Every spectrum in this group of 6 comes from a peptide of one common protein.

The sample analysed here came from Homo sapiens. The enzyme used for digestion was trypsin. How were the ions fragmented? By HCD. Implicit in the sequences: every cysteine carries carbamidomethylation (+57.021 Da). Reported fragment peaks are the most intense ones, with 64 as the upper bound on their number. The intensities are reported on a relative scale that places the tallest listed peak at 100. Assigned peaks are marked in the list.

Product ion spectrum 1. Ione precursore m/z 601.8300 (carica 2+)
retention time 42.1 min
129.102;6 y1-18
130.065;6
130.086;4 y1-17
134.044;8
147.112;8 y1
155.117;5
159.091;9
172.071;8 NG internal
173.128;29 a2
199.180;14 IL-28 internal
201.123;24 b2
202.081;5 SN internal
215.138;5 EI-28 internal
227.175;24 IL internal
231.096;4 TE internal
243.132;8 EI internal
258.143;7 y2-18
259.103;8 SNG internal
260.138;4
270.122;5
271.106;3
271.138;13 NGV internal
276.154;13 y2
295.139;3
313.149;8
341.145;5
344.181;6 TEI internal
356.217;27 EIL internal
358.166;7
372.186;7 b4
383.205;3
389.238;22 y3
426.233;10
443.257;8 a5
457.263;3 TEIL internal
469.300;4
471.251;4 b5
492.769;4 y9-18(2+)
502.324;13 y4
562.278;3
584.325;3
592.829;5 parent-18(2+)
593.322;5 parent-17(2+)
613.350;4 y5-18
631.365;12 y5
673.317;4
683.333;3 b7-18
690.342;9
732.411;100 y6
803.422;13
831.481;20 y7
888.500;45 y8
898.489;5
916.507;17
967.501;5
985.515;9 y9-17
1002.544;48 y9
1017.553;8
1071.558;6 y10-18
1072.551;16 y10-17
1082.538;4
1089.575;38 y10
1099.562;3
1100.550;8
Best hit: LSNGVTEILQ[Deamidated]K
Confidence: fairly high

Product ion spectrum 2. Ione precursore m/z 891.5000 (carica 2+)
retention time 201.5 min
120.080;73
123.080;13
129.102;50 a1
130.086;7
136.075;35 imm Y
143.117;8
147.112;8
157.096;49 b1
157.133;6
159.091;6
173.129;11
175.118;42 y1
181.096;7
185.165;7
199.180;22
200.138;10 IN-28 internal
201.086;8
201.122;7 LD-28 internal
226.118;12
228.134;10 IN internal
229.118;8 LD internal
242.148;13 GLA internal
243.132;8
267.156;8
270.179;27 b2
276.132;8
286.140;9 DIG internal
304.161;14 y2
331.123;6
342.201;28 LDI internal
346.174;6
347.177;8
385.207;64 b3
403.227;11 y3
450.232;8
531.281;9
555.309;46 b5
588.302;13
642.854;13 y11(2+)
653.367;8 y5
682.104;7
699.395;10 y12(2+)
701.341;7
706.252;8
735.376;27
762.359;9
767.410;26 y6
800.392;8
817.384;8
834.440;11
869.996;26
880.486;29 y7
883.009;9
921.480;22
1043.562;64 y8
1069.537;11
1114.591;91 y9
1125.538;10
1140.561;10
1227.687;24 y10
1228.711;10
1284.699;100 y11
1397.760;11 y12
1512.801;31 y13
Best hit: [Carbamyl]-ILDIGLAYINHLVER
Confidence: high

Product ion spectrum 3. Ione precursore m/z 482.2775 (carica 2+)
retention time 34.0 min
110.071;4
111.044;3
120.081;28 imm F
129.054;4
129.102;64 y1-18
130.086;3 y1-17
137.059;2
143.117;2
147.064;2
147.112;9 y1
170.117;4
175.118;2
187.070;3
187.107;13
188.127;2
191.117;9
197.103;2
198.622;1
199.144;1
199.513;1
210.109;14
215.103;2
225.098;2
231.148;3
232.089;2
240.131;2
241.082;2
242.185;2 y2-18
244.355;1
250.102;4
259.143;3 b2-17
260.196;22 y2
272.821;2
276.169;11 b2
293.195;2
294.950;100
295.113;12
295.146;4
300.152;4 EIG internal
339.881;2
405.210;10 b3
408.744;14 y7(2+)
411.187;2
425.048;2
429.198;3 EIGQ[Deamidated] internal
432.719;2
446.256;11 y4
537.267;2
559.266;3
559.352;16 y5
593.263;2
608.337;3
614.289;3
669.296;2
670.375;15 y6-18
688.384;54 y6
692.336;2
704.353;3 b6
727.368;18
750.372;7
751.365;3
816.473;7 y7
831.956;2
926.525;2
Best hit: FKEIGQ[Deamidated]LK
Confidence: high

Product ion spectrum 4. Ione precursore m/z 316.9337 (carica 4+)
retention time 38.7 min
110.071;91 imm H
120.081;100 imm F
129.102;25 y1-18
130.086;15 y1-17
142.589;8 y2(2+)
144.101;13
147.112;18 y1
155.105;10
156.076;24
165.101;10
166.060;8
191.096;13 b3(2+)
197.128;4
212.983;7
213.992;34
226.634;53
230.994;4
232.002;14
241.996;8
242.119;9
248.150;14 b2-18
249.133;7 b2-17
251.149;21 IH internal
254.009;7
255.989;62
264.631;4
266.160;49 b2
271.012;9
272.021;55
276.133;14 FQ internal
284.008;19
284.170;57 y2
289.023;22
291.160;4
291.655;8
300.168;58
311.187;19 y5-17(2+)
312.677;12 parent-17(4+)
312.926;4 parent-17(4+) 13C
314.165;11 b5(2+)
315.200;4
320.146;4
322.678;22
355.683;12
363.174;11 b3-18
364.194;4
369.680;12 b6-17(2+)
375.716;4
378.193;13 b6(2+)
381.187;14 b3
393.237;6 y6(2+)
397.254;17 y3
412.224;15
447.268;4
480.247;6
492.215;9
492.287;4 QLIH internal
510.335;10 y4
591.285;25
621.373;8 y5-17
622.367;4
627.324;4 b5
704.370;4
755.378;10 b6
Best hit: HKDVFQLIHK
Confidence: high

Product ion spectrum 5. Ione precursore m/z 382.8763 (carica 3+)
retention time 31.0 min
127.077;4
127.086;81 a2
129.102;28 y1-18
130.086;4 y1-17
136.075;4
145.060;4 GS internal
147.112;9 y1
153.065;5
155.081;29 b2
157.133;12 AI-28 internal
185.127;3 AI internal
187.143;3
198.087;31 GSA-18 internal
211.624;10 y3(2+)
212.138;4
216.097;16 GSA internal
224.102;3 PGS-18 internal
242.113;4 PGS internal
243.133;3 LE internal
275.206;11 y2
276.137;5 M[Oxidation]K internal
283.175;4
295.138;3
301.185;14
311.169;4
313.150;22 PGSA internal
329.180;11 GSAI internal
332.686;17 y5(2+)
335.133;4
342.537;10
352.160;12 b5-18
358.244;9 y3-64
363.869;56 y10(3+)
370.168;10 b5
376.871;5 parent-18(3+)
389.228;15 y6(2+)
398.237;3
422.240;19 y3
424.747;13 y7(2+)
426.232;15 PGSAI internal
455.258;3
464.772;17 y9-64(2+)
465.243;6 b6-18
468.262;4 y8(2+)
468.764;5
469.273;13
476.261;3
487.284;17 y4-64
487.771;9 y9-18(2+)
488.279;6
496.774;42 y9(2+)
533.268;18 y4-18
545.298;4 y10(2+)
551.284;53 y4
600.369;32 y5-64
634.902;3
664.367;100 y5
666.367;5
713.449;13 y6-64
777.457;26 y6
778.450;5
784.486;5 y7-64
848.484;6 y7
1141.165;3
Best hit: GPGSAILEM[Oxidation]KK
Confidence: high

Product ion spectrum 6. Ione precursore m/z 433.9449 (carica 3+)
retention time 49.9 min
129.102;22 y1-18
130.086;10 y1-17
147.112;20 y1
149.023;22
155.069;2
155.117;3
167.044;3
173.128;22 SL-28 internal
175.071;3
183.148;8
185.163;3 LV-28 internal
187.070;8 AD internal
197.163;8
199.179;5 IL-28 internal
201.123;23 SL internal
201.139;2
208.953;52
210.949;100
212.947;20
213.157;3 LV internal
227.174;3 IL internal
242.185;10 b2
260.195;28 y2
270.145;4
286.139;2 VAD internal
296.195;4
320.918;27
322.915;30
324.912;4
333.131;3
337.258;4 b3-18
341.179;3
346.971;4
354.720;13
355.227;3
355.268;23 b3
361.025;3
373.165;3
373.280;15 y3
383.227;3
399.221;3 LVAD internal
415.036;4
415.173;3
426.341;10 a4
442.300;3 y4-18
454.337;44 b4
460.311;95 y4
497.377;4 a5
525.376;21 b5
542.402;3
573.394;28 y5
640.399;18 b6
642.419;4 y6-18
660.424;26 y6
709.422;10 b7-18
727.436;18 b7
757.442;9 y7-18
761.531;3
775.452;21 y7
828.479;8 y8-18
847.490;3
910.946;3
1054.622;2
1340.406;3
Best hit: KILVADSLSLLK
Confidence: high

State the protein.
Vacuolar protein sorting-associated protein 41 homolog (VPS41, P49754).

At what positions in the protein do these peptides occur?
LSNGVTEILQK (35-45), ILDIGLAYINHLVER (394-408), FKEIGQLK (436-443), HKDVFQLIHK (536-545), KILVADSLSLLK (762-773), GPGSAILEMKK (844-854).

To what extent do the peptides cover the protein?
The coverage comes to 67 of 854 residues, or 8%.